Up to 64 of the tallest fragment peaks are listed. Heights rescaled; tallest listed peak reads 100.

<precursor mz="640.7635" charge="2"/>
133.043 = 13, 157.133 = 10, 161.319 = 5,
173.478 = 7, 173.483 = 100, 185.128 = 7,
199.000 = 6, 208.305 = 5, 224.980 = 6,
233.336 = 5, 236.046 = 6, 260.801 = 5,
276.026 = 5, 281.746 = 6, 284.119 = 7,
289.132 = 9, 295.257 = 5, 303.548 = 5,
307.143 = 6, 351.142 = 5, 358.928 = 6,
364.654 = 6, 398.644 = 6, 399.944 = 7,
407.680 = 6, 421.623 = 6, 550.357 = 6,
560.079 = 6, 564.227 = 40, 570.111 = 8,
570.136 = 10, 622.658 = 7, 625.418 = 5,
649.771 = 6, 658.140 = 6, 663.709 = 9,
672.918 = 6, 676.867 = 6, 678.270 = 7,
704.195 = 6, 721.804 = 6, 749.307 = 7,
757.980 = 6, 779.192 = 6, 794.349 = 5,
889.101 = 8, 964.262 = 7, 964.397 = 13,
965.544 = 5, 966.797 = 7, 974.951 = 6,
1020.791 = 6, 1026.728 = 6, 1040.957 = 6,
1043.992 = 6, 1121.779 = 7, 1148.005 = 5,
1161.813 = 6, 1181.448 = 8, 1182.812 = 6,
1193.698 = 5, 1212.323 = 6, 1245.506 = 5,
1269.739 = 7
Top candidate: VGC[+57.0215]SQANPC[+57.0215]C[+57.0215]K
Assignment confidence: almost certain
Modifications: carbamidomethylation on C3, carbamidomethylation on C9 and carbamidomethylation on C10; Elemental formula: C48H81N17O18S3; Precursor mass error: +1.3 ppm; Share of listed intensity explained: 19%; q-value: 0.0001; Protein match: Pherophorin domain-containing protein (CHLRE_09g409901v5, A0A2K3DFJ2); Location: 101-111
Peak labels: 133.04 (imm. C(cam)), 289.13 (a3), 307.14 (y2), 564.23 (y4), 678.27 (y5), 749.31 (y6), 964.40 (y8), 1181.45 (y10)

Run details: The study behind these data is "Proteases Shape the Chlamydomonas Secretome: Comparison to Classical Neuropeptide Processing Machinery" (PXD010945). The biological material was derived from Chlamydomonas reinhardtii. The sample: material: soluble secretome of mating gametes; extract: SDS-PAGE gel slice, tryptic digest. The proteins had been digested by trypsin. How were the spectra acquired? On Orbitrap Fusion, using HCD.